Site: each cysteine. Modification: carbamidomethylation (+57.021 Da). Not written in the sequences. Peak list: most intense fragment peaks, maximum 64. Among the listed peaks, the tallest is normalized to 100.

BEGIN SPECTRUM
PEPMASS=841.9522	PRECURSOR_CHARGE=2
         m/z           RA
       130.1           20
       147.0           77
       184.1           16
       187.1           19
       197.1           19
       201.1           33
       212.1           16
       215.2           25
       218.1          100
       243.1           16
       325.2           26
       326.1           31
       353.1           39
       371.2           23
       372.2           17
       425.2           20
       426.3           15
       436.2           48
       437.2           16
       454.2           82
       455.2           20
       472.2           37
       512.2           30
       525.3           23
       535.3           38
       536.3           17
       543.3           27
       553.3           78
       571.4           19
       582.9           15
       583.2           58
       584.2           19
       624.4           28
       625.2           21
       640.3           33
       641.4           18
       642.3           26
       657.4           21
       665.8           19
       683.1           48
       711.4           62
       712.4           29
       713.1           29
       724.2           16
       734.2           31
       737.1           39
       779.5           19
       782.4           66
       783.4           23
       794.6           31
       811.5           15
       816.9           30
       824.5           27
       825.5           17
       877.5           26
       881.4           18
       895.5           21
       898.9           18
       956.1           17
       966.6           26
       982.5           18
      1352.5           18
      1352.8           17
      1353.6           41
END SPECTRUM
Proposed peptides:
- EIQTVAKPVEGEAIAQ (prob. 99%)
Mods: none | Molecular formula: C73H123N19O26 | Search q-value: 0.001 | Protein match: Chaperonin GroEL 1 (groEL1, Q119S1) | Residues: 129-144 | Organism: Trichodesmium erythraeum | Peptide ends: one end was not made by the enzyme
Assigned peaks: [(130.1, "y1-NH3"), (147.0, "y1"), (215.2, "a2"), (218.1, "y2"), (243.1, "b2"), (353.1, "b3-H2O"), (371.2, "b3"), (454.2, "b4-H2O"), (472.2, "b4"), (543.3, "a5"), (553.3, "b5-H2O"), (571.4, "b5"), (624.4, "b6-H2O"), (642.3, "b6"), (895.5, "y9-H2O"), (966.6, "b9"), (1352.8, "b13")]

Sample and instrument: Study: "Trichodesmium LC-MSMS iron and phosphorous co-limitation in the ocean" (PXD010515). The biological material was derived from Trichodesmium erythraeum IMS101. Sample details: strain: IMS101. Protein cleavage by trypsin. Run on Orbitrap Fusion. Fragment m/z values are accurate only to about 0.5.